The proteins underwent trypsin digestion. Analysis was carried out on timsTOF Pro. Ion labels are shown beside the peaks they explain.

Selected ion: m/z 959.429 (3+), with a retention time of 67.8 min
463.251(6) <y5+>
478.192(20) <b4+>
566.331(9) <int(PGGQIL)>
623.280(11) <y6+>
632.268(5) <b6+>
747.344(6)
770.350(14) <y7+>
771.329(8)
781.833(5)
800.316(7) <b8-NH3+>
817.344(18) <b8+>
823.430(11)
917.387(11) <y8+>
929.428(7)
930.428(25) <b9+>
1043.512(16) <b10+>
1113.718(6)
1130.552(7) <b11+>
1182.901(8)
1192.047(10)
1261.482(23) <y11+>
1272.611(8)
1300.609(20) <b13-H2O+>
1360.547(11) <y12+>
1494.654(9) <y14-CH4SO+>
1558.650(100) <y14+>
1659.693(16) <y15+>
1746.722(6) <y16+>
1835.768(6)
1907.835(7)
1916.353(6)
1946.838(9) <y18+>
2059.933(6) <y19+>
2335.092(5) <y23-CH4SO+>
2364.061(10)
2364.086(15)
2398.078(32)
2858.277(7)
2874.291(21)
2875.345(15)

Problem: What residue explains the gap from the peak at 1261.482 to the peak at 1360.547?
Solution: The step is 99.065; valine (V) has residue mass 99.068 and matches it.

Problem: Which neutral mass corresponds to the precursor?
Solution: M = (m/z − 1.00728) × 3 = 2875.265 Da.

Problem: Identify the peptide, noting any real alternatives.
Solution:
1) AEYNPGGQILSSTPTVDDNM(+15.99)FC(+57.02)TGASK | 99%

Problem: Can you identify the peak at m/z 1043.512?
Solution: You are looking at b10+ at m/z 1043.512, which corresponds to the first 10 residues (AEYNPGGQIL), charge 1+.